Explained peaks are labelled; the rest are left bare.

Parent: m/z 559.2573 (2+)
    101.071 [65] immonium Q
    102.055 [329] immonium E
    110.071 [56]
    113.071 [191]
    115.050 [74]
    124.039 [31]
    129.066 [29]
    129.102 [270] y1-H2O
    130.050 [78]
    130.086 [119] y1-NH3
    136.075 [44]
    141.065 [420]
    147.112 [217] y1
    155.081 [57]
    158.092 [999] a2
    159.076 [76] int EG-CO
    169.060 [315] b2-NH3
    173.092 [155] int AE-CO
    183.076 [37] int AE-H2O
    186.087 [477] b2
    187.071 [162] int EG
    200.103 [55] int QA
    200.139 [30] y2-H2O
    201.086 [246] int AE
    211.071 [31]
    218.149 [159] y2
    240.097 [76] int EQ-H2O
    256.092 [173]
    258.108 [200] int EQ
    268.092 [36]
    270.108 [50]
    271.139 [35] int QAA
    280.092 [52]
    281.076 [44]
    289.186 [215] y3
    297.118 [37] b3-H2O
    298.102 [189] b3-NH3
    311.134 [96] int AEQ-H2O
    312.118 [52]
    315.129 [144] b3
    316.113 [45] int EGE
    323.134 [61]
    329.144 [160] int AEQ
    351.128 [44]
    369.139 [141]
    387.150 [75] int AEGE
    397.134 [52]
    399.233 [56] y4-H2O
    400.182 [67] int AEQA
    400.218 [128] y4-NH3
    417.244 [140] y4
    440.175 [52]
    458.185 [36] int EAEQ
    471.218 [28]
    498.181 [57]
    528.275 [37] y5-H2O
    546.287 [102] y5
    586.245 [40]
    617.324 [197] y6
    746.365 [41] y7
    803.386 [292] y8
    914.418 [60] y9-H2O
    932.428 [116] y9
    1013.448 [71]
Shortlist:
1) NAEGEAEQAAK (confident)
Mods: none; Calculated monoisotopic mass: 1116.5047 Da; Error: -4.2 ppm; Cleavages seen: 9 of 10; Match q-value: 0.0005; Observed mass: 1116.500 Da; Order not fixed by the main ion series: N1-A2

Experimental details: Material from Rattus norvegicus was analysed. Protein digestion was performed with trypsin.